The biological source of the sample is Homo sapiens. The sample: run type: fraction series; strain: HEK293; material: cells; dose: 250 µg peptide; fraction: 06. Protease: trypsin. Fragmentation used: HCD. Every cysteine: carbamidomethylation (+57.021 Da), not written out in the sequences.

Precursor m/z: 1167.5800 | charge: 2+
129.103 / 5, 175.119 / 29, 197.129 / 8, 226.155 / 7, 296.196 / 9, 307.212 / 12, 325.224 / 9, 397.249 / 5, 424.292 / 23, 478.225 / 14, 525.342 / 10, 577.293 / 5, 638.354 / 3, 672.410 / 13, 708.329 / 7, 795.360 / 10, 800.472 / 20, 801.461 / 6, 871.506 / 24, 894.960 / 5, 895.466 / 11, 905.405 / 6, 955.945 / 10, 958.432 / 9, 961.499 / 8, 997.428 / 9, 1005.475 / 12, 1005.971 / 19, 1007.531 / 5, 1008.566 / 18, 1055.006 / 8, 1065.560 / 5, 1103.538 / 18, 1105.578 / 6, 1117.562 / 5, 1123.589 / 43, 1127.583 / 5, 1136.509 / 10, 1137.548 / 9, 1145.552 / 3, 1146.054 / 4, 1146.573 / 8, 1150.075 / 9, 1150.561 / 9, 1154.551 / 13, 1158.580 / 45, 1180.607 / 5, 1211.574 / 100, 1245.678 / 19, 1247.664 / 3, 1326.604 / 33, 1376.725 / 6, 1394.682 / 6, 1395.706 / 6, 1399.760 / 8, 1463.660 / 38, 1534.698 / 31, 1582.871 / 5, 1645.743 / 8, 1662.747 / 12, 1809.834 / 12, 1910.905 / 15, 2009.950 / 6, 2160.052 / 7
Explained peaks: 175.119 y1 +R; 478.225 y4 +STD; 577.293 y5 +V; 708.329 y6 +M; 795.360 y7 +S; 958.432 y8 +Y; 1154.551 y10 +PV; 1211.574 y11 +G; 1326.604 y12 +D; 1463.660 y13 +H; 1534.698 y14 +A; 1662.747 y15 +Q; 1809.834 y16 +F; 905.405 y16^2+; 955.945 y17^2+ +T; 2009.950 y18 +V; 1005.475 y18^2+; 1055.006 y19^2+ +V; 1103.538 y20^2+ +P; 226.155 b2 +KP; 325.224 b3 +V; 424.292 b4 +V; 525.342 b5 +T; 672.410 b6 +F; 800.472 b7 +Q; 871.506 b8 +A; 1008.566 b9 +H; 1123.589 b10 +D; 1180.607 b11 +G; 1376.725 b13 +PV; 2160.052 b20; 1645.743 y15-NH3; 307.212 b3-H2O; 1105.578 b10-H2O; 1158.580 prec-H2O^2+; 197.129 internal PV; 296.196 internal PVV; 1005.971 y18^2+ isotope
Leading candidate: KPVVTFQAHDGPVYSMVSTDR, probability 0.99
Mods: none | Chemical formula: C103H160N28O32S | Theoretical neutral mass: 2333.1474 Da | Precursor mass error: -0.8 ppm | Protein: THO complex subunit 6 (THOC6, Q86W42) | Position in protein: 67-87 | Observed mass: 2333.145 Da | Stretches of unproven order: P12-V13, S18-D20